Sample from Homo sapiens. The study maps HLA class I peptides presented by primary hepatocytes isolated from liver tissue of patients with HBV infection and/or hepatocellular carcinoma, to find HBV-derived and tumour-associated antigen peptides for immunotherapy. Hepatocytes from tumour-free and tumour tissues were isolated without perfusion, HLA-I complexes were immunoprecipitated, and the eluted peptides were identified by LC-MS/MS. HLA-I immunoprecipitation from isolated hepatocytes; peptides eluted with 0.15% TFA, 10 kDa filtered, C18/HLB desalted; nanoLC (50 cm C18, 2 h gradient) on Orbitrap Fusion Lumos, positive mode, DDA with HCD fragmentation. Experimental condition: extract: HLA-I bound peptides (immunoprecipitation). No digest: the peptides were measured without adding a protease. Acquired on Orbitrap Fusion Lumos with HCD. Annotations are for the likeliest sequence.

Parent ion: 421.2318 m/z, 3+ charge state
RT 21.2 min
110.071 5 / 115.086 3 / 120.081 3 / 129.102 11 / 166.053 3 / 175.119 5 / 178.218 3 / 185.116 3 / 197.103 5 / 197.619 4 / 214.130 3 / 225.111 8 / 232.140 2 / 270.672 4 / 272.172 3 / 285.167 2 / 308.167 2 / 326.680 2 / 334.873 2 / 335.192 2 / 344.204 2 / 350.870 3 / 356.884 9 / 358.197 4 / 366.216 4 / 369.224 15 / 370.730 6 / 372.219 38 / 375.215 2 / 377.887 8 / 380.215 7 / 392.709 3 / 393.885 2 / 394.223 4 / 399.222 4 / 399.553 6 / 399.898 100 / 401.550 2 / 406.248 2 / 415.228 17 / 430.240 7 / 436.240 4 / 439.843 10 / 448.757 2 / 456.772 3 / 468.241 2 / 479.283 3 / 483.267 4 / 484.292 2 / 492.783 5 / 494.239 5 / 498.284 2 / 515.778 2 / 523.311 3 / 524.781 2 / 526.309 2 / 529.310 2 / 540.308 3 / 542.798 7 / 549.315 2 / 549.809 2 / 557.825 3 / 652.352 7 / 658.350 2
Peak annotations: 166.053 y1 +M(ox), 494.239 y4 +ATR, 468.241 y8++, 524.781 y9++ +I, 214.130 b2 +GR, 270.672 b5++ +IGR, 335.192 b6++ +E, 430.240 y4-CH4SO, 529.310 y5-CH4SO, 658.350 y6-CH4SO, 436.240 y8-CH4SO++, 492.783 y9-CH4SO++, 515.778 y9-H2O++, 197.103 b2-NH3, 523.311 b5-NH3, 652.352 b6-NH3, 326.680 b6-NH3++, 540.308 b10-NH3++, 399.898 parent-CH4SO+++, 415.228 parent-H2O+++
Top hit: GRIGREVATRM(ox), probability 0.90
PTMs: oxidation on M11
Elemental formula: C50H92N20O16S
Monoisotopic mass: 1260.6721 Da
Matched intensity: 45%
Cleavages seen: 6 of 10
Protein: D-3-phosphoglycerate dehydrogenase (PHGDH, O43175)
Protein positions: 154-164
Measured neutral mass: 1260.674 Da
Residues whose order the peaks leave open: G1-R2, G4-R5, A8-R10